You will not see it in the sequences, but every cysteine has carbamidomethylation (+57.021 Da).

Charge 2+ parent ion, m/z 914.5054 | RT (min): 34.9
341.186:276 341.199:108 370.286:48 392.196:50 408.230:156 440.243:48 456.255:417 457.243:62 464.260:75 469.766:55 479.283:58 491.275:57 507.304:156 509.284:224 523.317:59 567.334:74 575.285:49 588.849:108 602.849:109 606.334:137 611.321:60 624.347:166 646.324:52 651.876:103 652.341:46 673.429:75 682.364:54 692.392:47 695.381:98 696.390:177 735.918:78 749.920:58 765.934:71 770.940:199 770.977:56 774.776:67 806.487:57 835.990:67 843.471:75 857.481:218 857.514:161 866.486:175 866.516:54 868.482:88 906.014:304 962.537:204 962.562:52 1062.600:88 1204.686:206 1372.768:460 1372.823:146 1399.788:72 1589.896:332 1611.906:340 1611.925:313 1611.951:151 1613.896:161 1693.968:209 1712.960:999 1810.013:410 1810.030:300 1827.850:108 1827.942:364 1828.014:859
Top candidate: LAKGPGGDVAPVAAPAPAATP
How sure: highly likely
Modified residues: none | Elemental formula: C82H134N22O25 | Mass error: +3.9 ppm | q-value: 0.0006 | Measured neutral mass: 1826.996 Da | Order not shown by the fragments: L1-A10, P11-V12, P15-A16, P17-A18
Fragment ions:
341.186 y4-H2O
408.230 internal-PAPAA
456.255 y5
507.304 b6-NH3
509.284 y6-H2O
567.334 b13++
602.849 b14++
606.334 y7-H2O
624.347 y7
695.381 y8
770.940 b18++
866.486 b10
906.014 prec-NH3++
962.537 y11
1062.600 b12
1204.686 b14
1372.768 b16
1611.906 b19
1712.960 b20
1828.014 prec

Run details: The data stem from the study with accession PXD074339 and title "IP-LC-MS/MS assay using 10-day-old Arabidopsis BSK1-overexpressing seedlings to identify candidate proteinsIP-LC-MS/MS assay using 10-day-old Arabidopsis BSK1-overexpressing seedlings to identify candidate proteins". Derived from Arabidopsis thaliana. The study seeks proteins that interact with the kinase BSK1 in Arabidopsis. Seedling proteins extracted in sucrose/Tris buffer, anti-GFP magnetic bead immunoprecipitation, DTT reduction, iodoacetamide alkylation, trypsin digestion; Easy-nLC 1200 coupled to timsTOF Pro LC-MS/MS. The sample: material: seedlings; time: 10 days; extract: anti-GFP immunoprecipitation. Proteolytic enzyme: trypsin. These are CID spectra acquired on timsTOF Pro.